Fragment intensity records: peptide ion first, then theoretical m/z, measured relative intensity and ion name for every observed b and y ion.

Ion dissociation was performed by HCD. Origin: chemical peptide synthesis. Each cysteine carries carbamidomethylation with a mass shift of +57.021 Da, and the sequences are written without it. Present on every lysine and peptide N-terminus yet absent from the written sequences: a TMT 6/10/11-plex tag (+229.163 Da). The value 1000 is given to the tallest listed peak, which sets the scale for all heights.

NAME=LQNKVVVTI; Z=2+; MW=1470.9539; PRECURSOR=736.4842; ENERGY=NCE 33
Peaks
(233.150,50) [y2]  (343.254,100) [b1]  (471.313,60) [b2]
(471.810,110) [b4²⁺]  (521.345,380) [b5²⁺]  (570.879,840) [b6²⁺]
(585.356,20) [b3]  (620.413,1000) [b7²⁺]  (670.937,480) [b8²⁺]
(887.613,20) [y6]  (942.614,20) [b4]  (1001.656,30) [y7]
(1041.682,20) [b5]  (1129.714,60) [y8]  (1140.750,20) [b6]
(1239.819,10) [b7]

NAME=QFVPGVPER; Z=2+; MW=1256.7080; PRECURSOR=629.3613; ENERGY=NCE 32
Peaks
(175.119,660) [y1]  (304.162,10) [y2]  (358.229,510) [b1]
(401.214,220) [y3]  (500.283,30) [y4]  (505.297,530) [b2]
(557.304,40) [y5]  (604.366,1000) [b3]  (654.357,840) [y6]
(701.418,20) [b4]  (753.425,200) [y7]  (758.440,240) [b5]
(857.508,480) [b6]  (900.494,450) [y8]  (1083.604,160) [b8]

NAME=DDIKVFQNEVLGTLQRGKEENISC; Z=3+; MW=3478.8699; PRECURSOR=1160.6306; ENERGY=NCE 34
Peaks
(179.048,209) [y1]  (266.081,194) [y2]  (345.197,448) [b1]
(460.224,1000) [b2]  (465.787,134) [b4²⁺]  (515.321,209) [b5²⁺]
(573.308,224) [b3]  (588.855,194) [b6²⁺]  (652.884,119) [b7²⁺]
(709.906,239) [b8²⁺]  (774.427,925) [b9²⁺]  (823.961,806) [b10²⁺]
(832.435,179) [y12²⁺]  (860.946,284) [y13²⁺]  (880.503,448) [b11²⁺]
(909.014,119) [b12²⁺]  (917.488,224) [y14²⁺]  (930.566,477) [b4]
(967.022,537) [y15²⁺]  (1080.109,149) [b15²⁺]  (1158.160,254) [b16²⁺]
(1165.572,224) [y8]  (1226.129,179) [y19²⁺]  (1275.663,284) [y20²⁺]
(1454.292,164) [y21²⁺]  (1510.834,209) [y22²⁺]  (1568.347,194) [y23²⁺]
(1663.864,627) [y12]

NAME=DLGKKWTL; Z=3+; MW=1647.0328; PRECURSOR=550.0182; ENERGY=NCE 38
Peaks
(132.102,20) [y1]  (233.150,70) [y2]  (345.197,1000) [b1]
(419.229,20) [y3]  (436.784,140) [b4²⁺]  (458.281,200) [b2]
(515.303,80) [b3]  (567.376,80) [y5²⁺]  (595.887,340) [y6²⁺]
(652.429,860) [y7²⁺]  (708.453,20) [b6²⁺]  (776.487,130) [y4]
(1190.766,20) [y6]

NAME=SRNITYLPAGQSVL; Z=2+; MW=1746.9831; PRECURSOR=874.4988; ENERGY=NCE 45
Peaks
(132.102,107) [y1]  (231.170,301) [y2]  (317.202,312) [b1]
(473.303,355) [b2]  (539.316,527) [b7²⁺]  (587.346,226) [b3]
(587.843,194) [b8²⁺]  (623.361,129) [b9²⁺]  (700.430,151) [b4]
(784.456,1000) [y8]  (801.478,462) [b5]  (947.520,559) [y9]
(964.541,806) [b6]  (1077.625,408) [b7]  (1302.737,140) [b10]

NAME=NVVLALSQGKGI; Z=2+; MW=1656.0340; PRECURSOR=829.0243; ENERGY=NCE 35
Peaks
(344.213,730) [b1]  (443.282,950) [b2]  (542.350,1000) [b3]
(546.381,130) [y3]  (603.403,380) [y4]  (655.434,680) [b4]
(726.471,680) [b5]  (731.461,180) [y5]  (734.966,400) [b10²⁺]
(763.477,140) [b11²⁺]  (818.493,620) [y6]  (839.555,340) [b6]
(926.587,120) [b7]  (931.577,370) [y7]  (1002.615,510) [y8]
(1054.646,50) [b8]  (1111.667,30) [b9]  (1115.699,410) [y9]
(1214.767,250) [y10]  (1313.835,70) [y11]

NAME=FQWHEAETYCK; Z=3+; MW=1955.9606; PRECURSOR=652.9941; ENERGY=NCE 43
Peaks
(268.657,10) [y2²⁺]  (350.189,20) [y3²⁺]  (376.276,300) [y1]
(377.239,430) [b1]  (414.721,270) [b4²⁺]  (479.243,260) [b5²⁺]
(505.297,1000) [b2]  (514.761,70) [b6²⁺]  (536.306,360) [y2]
(691.377,360) [b3]  (699.370,140) [y3]  (800.417,110) [y4]
(828.435,50) [b4]  (929.460,40) [y5]  (957.478,20) [b5]
(1000.497,40) [y6]  (1129.540,10) [y7]

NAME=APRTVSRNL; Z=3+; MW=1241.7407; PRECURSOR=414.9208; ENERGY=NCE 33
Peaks
(277.684,500) [b3²⁺]  (301.207,1000) [b1]  (377.742,167) [b5²⁺]
(421.258,333) [b6²⁺]  (471.778,167) [y8²⁺]  (489.278,833) [y4]
(588.346,333) [y5]  (689.394,333) [y6]